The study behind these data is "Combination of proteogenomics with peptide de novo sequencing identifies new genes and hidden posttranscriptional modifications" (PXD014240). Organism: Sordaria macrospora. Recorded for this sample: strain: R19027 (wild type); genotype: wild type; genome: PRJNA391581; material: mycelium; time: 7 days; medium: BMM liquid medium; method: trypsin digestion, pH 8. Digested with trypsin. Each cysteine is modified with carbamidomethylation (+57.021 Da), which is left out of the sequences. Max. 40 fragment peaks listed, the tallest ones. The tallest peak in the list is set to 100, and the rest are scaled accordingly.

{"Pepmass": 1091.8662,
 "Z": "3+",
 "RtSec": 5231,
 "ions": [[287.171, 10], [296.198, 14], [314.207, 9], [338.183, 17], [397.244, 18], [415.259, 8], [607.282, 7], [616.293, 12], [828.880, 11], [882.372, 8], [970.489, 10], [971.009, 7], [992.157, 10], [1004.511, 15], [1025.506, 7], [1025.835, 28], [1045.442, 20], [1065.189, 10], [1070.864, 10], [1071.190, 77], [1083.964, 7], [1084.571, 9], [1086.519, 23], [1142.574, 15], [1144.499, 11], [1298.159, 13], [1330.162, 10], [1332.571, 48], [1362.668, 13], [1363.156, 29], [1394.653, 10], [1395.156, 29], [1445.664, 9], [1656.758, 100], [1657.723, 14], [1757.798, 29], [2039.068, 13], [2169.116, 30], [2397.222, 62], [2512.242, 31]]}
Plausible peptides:
* AETGKEM[+15.9949]DLDEVAYGFLTVANETMTRPIR (confidence 0.55)
Observed mass: 3272.577 Da
Ions assigned: [(970.489, "y17++"), (2039.068, "y18+"), (1084.571, "y19++"), (616.293, "b6+")]
Likely also present: ISLITPNIGMVYSGMGPDYR, charge 2, m/z 1092.55; its peaks: b3+ 314.207, y2+ 338.183, y5+ 607.282, y8+ 882.372, y9+ 1045.442, y12+ 1332.571, y13+ 1445.664, y15+ 1656.758, y16+ 1757.798